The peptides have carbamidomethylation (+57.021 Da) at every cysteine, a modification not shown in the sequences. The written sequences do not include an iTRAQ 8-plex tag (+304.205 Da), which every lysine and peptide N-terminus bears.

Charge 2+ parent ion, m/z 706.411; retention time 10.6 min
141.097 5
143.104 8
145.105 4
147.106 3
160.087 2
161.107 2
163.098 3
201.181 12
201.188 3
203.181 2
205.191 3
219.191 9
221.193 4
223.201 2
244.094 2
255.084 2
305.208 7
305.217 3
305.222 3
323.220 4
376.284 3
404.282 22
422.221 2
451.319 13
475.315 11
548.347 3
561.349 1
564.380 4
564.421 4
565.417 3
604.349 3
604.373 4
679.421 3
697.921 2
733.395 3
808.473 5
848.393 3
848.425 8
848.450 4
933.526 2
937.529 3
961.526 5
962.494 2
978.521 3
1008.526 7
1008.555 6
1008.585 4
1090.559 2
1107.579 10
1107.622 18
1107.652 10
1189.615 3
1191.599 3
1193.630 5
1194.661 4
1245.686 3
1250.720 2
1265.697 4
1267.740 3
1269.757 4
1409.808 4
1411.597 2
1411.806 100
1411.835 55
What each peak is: {"451.32": "y1", "679.42": "y3", "808.47": "y4", "937.53": "y5", "1008.56": "y6", "404.28": "b1", "475.32": "b2", "604.35": "b3", "733.40": "b4", "848.43": "b5", "961.53": "b6", "376.28": "a1", "933.53": "a6", "1411.84": "precursor"}
Matches: {"VAEEDLK": 0.99}
Molecular formula: C48[13C]14H106N14[15N]2O20
Monoisotopic mass: 1410.8180 Da
Share of listed intensity explained: 31%
Neutral mass: 1410.807 Da
Residues the ladder does not order: none

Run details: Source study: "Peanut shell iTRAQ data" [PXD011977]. The specimen is from Arachis hypogaea. Digestion protease: trypsin. Which instrument? TripleTOF 5600.